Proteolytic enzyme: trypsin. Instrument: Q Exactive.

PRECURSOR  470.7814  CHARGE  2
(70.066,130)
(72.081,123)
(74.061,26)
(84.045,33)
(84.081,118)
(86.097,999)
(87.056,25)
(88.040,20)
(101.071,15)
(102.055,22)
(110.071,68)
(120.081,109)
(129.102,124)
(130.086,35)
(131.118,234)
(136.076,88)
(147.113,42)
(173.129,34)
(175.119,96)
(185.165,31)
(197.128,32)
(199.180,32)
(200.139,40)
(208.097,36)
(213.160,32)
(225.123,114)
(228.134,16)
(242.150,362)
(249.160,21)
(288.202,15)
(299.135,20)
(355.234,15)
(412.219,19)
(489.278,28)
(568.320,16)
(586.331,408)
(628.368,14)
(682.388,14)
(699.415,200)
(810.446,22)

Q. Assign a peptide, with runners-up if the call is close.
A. LQLPSNLR
Certainty: 99%

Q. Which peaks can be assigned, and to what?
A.
70.066,imm(P)
84.045,imm(Q-NH3)
86.097,imm(L/I)
87.056,imm(N)
101.071,imm(Q)
175.119,y(1)
200.139,NL-CO internal
225.123,b(2)-NH3
228.134,NL internal
242.150,b(2)
288.202,y(2)
299.135,PSN internal
355.234,b(3)
412.219,LPSN internal
489.278,y(4)
568.320,y(5)-H2O
586.331,y(5)
682.388,y(6)-NH3
699.415,y(6)
810.446,y(7)-NH3

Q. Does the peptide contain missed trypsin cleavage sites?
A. No missed cleavages.